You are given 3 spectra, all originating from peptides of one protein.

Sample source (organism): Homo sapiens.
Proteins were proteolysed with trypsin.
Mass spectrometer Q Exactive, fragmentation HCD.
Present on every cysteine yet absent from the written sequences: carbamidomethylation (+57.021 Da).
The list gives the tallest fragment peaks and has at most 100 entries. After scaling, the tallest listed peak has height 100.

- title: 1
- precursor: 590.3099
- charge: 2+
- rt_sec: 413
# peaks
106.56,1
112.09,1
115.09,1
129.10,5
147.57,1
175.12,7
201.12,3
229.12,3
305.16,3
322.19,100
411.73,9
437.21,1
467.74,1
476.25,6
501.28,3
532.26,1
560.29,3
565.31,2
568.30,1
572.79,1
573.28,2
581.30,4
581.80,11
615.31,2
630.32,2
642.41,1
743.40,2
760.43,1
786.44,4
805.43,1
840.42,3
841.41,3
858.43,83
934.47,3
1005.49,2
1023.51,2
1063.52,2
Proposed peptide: VEETRKDFR
How sure: confident, 99%
Assignments: Imm-R-NH3 = 112.09, y1 = 175.12, a2 = 201.12, b2 = 229.12, y2-NH3 = 305.16, y2 = 322.19, y6^2+ = 411.73, y3 = 437.21, y7-NH3^2+ = 467.74, y7^2+ = 476.25, internal TRKD = 501.28, y8-NH3^2+ = 532.26, y4 = 565.31, precursor-H2O^2+ = 581.30, precursor-NH3^2+ = 581.80, b5 = 615.31, b6 = 743.40, y6-NH3 = 805.43, b7-H2O = 840.42, b7-NH3 = 841.41, b7 = 858.43, y7-NH3 = 934.47, b8 = 1005.49, y8-NH3 = 1063.52

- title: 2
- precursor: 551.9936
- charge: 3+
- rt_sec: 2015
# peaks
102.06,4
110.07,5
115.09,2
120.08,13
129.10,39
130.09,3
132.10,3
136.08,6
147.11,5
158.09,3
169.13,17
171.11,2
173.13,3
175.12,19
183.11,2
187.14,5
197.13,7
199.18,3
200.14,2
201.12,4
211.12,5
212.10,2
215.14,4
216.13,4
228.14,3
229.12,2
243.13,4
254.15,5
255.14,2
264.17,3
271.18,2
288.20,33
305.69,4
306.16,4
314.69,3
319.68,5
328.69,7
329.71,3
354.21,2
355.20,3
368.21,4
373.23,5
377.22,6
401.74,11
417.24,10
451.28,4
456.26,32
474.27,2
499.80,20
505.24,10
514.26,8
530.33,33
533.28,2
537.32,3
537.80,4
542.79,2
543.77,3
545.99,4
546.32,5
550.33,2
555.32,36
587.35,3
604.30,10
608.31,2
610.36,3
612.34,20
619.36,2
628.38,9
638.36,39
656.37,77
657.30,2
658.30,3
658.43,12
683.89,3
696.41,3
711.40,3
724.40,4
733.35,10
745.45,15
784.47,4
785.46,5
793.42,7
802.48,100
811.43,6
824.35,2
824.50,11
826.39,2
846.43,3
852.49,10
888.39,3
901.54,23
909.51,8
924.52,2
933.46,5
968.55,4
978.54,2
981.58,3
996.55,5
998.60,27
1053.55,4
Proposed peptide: ARIDVTPVGSKLEIR
How sure: confident, 99%
Assignments: Imm-E = 102.06, y1-NH3 = 158.09, internal PV-CO = 169.13, internal VT-CO = 173.13, y1 = 175.12, internal VT-H2O = 183.11, internal PV = 197.13, internal VT = 201.12, b2-NH3 = 211.12, internal LE-CO = 215.14, internal SK = 216.13, b2 = 228.14, internal ID = 229.12, internal LE = 243.13, internal PVG = 254.15, y2-NH3 = 271.18, y2 = 288.20, b6-H2O^2+ = 319.68, b6^2+ = 328.69, y5^2+ = 329.71, b7-H2O^2+ = 368.21, y6^2+ = 373.23, b7^2+ = 377.22, y7^2+ = 401.74, y3 = 417.24, y8^2+ = 451.28, b4 = 456.26, y9^2+ = 499.80, y4 = 530.33, b5-H2O = 537.32, precursor-H2O^3+ = 545.99, precursor-H2O^3+ iso1 = 546.32, y10^2+ = 550.33, b5 = 555.32, b12-H2O^2+ = 610.36, b12^2+ = 619.36, a6 = 628.38, b6-H2O = 638.36, b6 = 656.37, y5 = 658.43, b13^2+ = 683.89, y6 = 745.45, y7-H2O = 784.47, y7-NH3 = 785.46, y7 = 802.48, a8 = 824.50, b8 = 852.49, y8 = 901.54, b9 = 909.51, a10 = 968.55, b10-H2O = 978.54, y9-NH3 = 981.58, b10 = 996.55, y9 = 998.60
Likely also present: EREVPISLEVSQDR (3+), giving y4 = 505.24, b4 = 514.26, y5 = 604.30, b6 = 724.40, y6 = 733.35, b7 = 811.43, y7 = 846.43, b8 = 924.52, y8 = 933.46, b9 = 1053.55

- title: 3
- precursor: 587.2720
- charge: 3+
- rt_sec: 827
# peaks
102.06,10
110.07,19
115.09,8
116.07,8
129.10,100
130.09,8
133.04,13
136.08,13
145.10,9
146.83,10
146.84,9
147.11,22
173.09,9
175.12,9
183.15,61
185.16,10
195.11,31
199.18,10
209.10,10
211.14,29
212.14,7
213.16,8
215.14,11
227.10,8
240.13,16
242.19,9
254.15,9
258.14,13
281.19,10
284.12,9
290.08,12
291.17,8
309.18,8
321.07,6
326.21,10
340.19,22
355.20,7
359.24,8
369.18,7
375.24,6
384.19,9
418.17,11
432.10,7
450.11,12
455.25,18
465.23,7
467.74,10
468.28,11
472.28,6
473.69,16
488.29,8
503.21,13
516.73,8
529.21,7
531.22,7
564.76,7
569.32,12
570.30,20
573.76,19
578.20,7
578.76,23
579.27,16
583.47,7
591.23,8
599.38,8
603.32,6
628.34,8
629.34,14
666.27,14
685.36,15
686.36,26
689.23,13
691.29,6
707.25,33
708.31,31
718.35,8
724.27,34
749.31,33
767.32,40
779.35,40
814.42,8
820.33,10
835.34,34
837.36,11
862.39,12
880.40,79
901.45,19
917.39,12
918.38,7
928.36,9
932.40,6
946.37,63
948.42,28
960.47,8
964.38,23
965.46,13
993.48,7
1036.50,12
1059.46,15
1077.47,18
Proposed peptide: KDSGDYTITAENSSGSK
How sure: confident, 99%
Assignments: Imm-E = 102.06, y1-H2O = 129.10, y1-NH3 = 130.09, Imm-Y = 136.08, y1 = 147.11, b2-NH3 = 227.10, y3 = 291.17, y5 = 465.23, b5 = 503.21, y6 = 579.27, b6 = 666.27, y7-NH3 = 691.29, y7 = 708.31, b7-H2O = 749.31, b7 = 767.32, y8 = 779.35, b8-H2O = 862.39, b8 = 880.40, y10 = 993.48

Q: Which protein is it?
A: Titin (TTN, Q8WZ42).